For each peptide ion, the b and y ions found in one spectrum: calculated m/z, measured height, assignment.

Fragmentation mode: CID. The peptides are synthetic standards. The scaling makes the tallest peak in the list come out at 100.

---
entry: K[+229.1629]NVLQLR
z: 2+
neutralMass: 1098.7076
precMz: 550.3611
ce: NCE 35
ions:
  - mz: 175.119
    intensity: 27
    label: "y1"
  - mz: 288.203
    intensity: 9
    label: "y2"
  - mz: 314.711
    intensity: 1
    label: "y5²⁺"
  - mz: 342.734
    intensity: 7
    label: "b4²⁺"
  - mz: 406.763
    intensity: 9
    label: "b5²⁺"
  - mz: 416.262
    intensity: 8
    label: "y3"
  - mz: 463.305
    intensity: 15
    label: "b6²⁺"
  - mz: 472.308
    intensity: 38
    label: "b2"
  - mz: 529.346
    intensity: 69
    label: "y4"
  - mz: 571.377
    intensity: 100
    label: "b3"
  - mz: 628.414
    intensity: 10
    label: "y5"
  - mz: 684.461
    intensity: 97
    label: "b4"
  - mz: 742.457
    intensity: 5
    label: "y6"
  - mz: 812.519
    intensity: 91
    label: "b5"
  - mz: 925.603
    intensity: 69
    label: "b6"

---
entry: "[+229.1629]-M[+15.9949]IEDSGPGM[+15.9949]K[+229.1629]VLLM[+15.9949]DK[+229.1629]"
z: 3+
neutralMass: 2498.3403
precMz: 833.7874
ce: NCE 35
ions:
  - mz: 376.276
    intensity: 75
    label: "y1"
  - mz: 734.359
    intensity: 50
    label: "b4"
  - mz: 883.501
    intensity: 100
    label: "y12²⁺"
  - mz: 1062.543
    intensity: 75
    label: "b15²⁺"

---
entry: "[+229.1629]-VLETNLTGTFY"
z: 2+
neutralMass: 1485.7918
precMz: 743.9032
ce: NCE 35
ions:
  - mz: 329.239
    intensity: 35
    label: "b1"
  - mz: 487.219
    intensity: 12
    label: "y4"
  - mz: 571.365
    intensity: 100
    label: "b3"
  - mz: 588.266
    intensity: 24
    label: "y5"
  - mz: 672.413
    intensity: 6
    label: "b4"
  - mz: 786.456
    intensity: 6
    label: "b5"
  - mz: 899.540
    intensity: 35
    label: "b6"
  - mz: 1000.588
    intensity: 29
    label: "b7"
  - mz: 1057.609
    intensity: 12
    label: "b8"
  - mz: 1158.657
    intensity: 59
    label: "b9"

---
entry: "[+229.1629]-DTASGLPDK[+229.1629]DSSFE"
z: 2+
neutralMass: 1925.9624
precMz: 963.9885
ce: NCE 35
ions:
  - mz: 345.197
    intensity: 12
    label: "b1"
  - mz: 446.245
    intensity: 5
    label: "b2"
  - mz: 517.282
    intensity: 8
    label: "b3"
  - mz: 577.282
    intensity: 1
    label: "y8²⁺"
  - mz: 604.314
    intensity: 7
    label: "b4"
  - mz: 633.824
    intensity: 1
    label: "y9²⁺"
  - mz: 661.335
    intensity: 25
    label: "b5"
  - mz: 662.335
    intensity: 5
    label: "y10²⁺"
  - mz: 672.382
    intensity: 10
    label: "b9²⁺"
  - mz: 729.896
    intensity: 100
    label: "b10²⁺"
  - mz: 773.412
    intensity: 12
    label: "b11²⁺"
  - mz: 774.419
    intensity: 43
    label: "b6"
  - mz: 791.894
    intensity: 12
    label: "y13²⁺"
  - mz: 816.928
    intensity: 12
    label: "b12²⁺"
  - mz: 871.472
    intensity: 3
    label: "b7"
  - mz: 890.462
    intensity: 32
    label: "b13²⁺"
  - mz: 941.478
    intensity: 67
    label: "y6"
  - mz: 986.499
    intensity: 44
    label: "b8"
  - mz: 1056.505
    intensity: 5
    label: "y7"
  - mz: 1153.557
    intensity: 56
    label: "y8"
  - mz: 1266.641
    intensity: 3
    label: "y9"
  - mz: 1323.663
    intensity: 9
    label: "y10"
  - mz: 1410.695
    intensity: 11
    label: "y11"
  - mz: 1481.732
    intensity: 4
    label: "y12"
  - mz: 1582.780
    intensity: 8
    label: "y13"

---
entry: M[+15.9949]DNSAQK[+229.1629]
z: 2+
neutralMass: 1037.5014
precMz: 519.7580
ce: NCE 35
ions:
  - mz: 263.070
    intensity: 21
    label: "b2"
  - mz: 331.705
    intensity: 3
    label: "y4²⁺"
  - mz: 376.276
    intensity: 98
    label: "y1"
  - mz: 377.113
    intensity: 14
    label: "b3"
  - mz: 388.727
    intensity: 7
    label: "y5²⁺"
  - mz: 446.240
    intensity: 10
    label: "y6²⁺"
  - mz: 464.145
    intensity: 13
    label: "b4"
  - mz: 504.334
    intensity: 100
    label: "y2"
  - mz: 535.182
    intensity: 5
    label: "b5"
  - mz: 575.371
    intensity: 86
    label: "y3"
  - mz: 662.403
    intensity: 23
    label: "y4"
  - mz: 663.240
    intensity: 17
    label: "b6"
  - mz: 776.446
    intensity: 6
    label: "y5"
  - mz: 891.473
    intensity: 3
    label: "y6"

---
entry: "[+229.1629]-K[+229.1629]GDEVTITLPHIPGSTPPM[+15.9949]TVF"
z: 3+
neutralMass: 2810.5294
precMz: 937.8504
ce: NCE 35
ions:
  - mz: 380.242
    intensity: 5
    label: "b3²⁺"
  - mz: 444.763
    intensity: 2
    label: "b4²⁺"
  - mz: 494.297
    intensity: 2
    label: "b5²⁺"
  - mz: 544.821
    intensity: 3
    label: "b6²⁺"
  - mz: 587.428
    intensity: 2
    label: "b1"
  - mz: 601.363
    intensity: 5
    label: "b7²⁺"
  - mz: 610.291
    intensity: 2
    label: "y5"
  - mz: 644.450
    intensity: 5
    label: "b2"
  - mz: 651.887
    intensity: 13
    label: "b8²⁺"
  - mz: 707.343
    intensity: 34
    label: "y6"
  - mz: 708.429
    intensity: 38
    label: "b9²⁺"
  - mz: 756.956
    intensity: 2
    label: "b10²⁺"
  - mz: 759.477
    intensity: 3
    label: "b3"
  - mz: 808.391
    intensity: 3
    label: "y7"
  - mz: 825.485
    intensity: 27
    label: "b11²⁺"
  - mz: 862.458
    intensity: 4
    label: "y16²⁺"
  - mz: 882.027
    intensity: 100
    label: "b12²⁺"
  - mz: 888.519
    intensity: 1
    label: "b4"
  - mz: 959.064
    intensity: 5
    label: "b14²⁺"
  - mz: 987.588
    intensity: 2
    label: "b5"
  - mz: 1002.580
    intensity: 10
    label: "b15²⁺"
  - mz: 1049.497
    intensity: 23
    label: "y10"
  - mz: 1053.104
    intensity: 50
    label: "b16²⁺"
  - mz: 1088.635
    intensity: 1
    label: "b6"
  - mz: 1101.630
    intensity: 2
    label: "b17²⁺"
  - mz: 1162.581
    intensity: 2
    label: "y11"
  - mz: 1201.719
    intensity: 2
    label: "b7"
  - mz: 1223.674
    intensity: 9
    label: "b19²⁺"
  - mz: 1274.198
    intensity: 3
    label: "b20²⁺"
  - mz: 1302.767
    intensity: 2
    label: "b8"
  - mz: 1396.693
    intensity: 8
    label: "y13"
  - mz: 1415.851
    intensity: 11
    label: "b9"
  - mz: 1610.825
    intensity: 1
    label: "y15"